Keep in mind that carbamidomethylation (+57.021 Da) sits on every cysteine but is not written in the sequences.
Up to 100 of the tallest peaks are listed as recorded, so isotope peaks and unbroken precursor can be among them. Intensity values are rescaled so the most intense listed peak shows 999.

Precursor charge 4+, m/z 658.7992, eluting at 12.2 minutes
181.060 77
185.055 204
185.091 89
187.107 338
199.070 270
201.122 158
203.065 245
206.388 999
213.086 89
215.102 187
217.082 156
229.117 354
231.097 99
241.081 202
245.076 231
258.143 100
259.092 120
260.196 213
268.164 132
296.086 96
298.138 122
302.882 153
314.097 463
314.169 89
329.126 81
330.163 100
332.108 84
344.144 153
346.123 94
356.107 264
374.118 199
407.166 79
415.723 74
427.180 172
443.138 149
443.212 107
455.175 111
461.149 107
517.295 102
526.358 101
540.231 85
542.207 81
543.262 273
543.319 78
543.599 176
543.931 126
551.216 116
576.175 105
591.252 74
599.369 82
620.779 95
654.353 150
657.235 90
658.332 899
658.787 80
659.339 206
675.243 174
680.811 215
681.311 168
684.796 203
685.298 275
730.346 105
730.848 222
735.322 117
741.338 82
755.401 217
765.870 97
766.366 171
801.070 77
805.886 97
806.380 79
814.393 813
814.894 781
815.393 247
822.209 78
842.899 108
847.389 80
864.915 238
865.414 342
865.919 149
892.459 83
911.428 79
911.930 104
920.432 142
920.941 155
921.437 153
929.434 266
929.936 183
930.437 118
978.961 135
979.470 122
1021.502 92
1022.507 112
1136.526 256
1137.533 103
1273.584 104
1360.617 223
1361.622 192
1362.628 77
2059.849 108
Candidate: no peptide assigned
Precursor neutral mass: 2631.168 Da

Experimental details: Material from Mus musculus was analysed. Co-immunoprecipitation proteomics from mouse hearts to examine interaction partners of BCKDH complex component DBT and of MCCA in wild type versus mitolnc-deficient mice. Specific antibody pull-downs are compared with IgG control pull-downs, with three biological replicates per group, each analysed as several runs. Proteolysis: trypsin. Instrument used: Q Exactive. Fragmentation used: HCD.